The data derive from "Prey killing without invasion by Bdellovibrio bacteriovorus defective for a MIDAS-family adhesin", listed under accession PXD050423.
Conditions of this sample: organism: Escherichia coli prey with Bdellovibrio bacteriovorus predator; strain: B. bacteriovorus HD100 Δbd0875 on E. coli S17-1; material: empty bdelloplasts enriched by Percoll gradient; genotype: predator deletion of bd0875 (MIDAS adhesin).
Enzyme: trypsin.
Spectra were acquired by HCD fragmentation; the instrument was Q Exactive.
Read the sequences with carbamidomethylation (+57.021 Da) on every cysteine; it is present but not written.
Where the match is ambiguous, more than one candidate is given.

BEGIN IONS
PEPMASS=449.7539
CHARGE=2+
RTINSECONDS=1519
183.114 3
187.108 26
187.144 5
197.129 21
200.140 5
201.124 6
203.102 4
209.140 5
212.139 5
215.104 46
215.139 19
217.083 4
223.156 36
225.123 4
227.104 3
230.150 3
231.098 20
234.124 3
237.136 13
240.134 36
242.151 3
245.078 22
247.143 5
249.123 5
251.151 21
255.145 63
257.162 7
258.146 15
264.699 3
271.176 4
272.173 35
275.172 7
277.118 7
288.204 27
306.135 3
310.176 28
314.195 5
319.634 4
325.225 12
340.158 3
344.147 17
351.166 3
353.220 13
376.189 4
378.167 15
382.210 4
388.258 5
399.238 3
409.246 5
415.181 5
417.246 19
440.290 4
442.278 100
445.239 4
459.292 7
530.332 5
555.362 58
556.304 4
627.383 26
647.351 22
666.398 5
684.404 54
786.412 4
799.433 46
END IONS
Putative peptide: VDEIGLPR [very high]
Chemical formula: C39H67N11O13 | Explained intensity: 49% | Bond coverage: 5 of 7 | Residues the ladder does not order: G5-L6, P7-R8
Peak identities:
- y4, 442.278
- y2-NH3, 255.145
- y5, 555.362
- y6, 684.404
- y7, 799.433
- b2, 215.104
- y2, 272.173
- a2, 187.108
- internal DE, 245.078
- b3, 344.147
- internal DEIG, 415.181
- y6-H2O, 666.398
- internal DE-CO, 217.083